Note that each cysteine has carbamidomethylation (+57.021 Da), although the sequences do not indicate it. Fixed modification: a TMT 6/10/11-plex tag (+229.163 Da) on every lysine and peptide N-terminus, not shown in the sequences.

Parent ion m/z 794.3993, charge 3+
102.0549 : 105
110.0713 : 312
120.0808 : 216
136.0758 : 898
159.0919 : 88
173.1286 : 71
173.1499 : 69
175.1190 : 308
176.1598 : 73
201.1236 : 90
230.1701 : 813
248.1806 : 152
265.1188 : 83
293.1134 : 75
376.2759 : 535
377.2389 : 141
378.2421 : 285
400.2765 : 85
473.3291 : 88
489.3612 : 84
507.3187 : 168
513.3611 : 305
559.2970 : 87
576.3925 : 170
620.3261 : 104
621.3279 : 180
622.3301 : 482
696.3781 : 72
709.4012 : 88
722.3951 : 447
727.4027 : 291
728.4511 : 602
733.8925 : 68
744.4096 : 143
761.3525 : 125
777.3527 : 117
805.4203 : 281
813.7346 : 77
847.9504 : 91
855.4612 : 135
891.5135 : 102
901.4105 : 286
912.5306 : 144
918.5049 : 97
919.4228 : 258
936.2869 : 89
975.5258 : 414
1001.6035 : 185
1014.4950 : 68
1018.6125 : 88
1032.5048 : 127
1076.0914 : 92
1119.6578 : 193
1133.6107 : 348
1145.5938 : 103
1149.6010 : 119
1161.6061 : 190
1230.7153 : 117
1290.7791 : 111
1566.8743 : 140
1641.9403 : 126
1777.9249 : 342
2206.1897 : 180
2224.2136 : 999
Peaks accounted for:
mz,ion
376.2759,y1+
507.3187,y2+
727.4027,y4+
855.4612,y5+
761.3525,b5+
919.4228,b7+
1032.5048,b8+
1145.5938,b9+
901.4105,b7-H2O+
1014.4950,b8-H2O+
102.0549,imm E
120.0808,imm F
136.0758,imm Y
230.1701,whole tag
Likeliest peptide: SEAEDASLLSFM[Oxidation]QGYMK (prob. 99%)
Monoisotopic mass: 2380.1696 Da | Error: +2.7 ppm | Matched intensity: 31% | Backbone bonds with an ion: 8 of 16 | Protein's organism: Homo sapiens | Measured neutral mass: 2380.176 Da | Residues the ladder does not order: S1-D5, A6-S7, S10-M12, G14-Y15

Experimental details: This one is from Homo sapiens. Conditions of this sample: material: esophageal biopsy; multiplexed: Barrett's esophagus, paired adjacent normal and non-Barrett's control biopsies. Proteolysis was carried out with trypsin. The mass spectrometer was Q Exactive HF-X. Fragment m/z values are singly charged equivalents where a charge could be assigned, and as recorded otherwise.